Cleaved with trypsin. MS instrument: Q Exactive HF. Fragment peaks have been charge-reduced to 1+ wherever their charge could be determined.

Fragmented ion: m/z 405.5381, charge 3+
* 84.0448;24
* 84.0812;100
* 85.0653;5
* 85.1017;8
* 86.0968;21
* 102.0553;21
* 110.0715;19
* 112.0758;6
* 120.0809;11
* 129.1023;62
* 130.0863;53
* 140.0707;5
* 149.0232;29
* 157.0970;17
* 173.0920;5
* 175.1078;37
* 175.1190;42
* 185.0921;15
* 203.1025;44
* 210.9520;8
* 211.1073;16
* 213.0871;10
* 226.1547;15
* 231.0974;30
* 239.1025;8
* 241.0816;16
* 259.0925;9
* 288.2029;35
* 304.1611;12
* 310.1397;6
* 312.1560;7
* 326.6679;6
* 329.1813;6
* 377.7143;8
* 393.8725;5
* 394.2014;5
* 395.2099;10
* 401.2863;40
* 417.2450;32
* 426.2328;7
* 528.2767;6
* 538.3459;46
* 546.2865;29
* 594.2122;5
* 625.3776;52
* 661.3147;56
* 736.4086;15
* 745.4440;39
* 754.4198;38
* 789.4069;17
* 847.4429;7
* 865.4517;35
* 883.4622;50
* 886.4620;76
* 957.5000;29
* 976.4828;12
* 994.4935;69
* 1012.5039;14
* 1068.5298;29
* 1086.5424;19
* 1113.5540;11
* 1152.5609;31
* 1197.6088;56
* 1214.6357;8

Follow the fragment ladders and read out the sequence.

Precursor: m/z 405.5381; charge: 3+; neutral mass: 1213.592 Da.

y series, reading in from the C-terminus, initial value water plus a proton (19.018):
y1 175.1190: +156.1012 = R
y2 288.2029: +113.0839 = L/I
y3 401.2863: +113.0834 = L/I
y4 538.3459: +137.0596 = H
y5 625.3776: +87.0317 = S
y6 754.4198: +129.0422 = E
y7 883.4622: +129.0424 = E
y8 1012.5039: +129.0417 = E
y9 1113.5540: +101.0501 = T
From: last y ion; to: whole peptide (MH+); difference: 101.05 = T

Match = TTEEESHIIR, mass (calc.) = 1213.594 Da. The ladders do not distinguish L from I.

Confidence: high, 99%
Fragment matches:
m/z 84.0448: immonium E-H2O
m/z 86.0968: immonium L/I
m/z 102.0553: immonium E
m/z 110.0715: immonium H
m/z 175.1078: a2
m/z 175.1190: y1
m/z 185.0921: b2-H2O
m/z 203.1025: b2
m/z 288.2029: y2
m/z 377.7143: y6++
m/z 401.2863: y3
m/z 538.3459: y4
m/z 625.3776: y5
m/z 736.4086: y6-H2O
m/z 754.4198: y6
m/z 865.4517: y7-H2O
m/z 883.4622: y7
m/z 994.4935: y8-H2O
m/z 1012.5039: y8
m/z 1113.5540: y9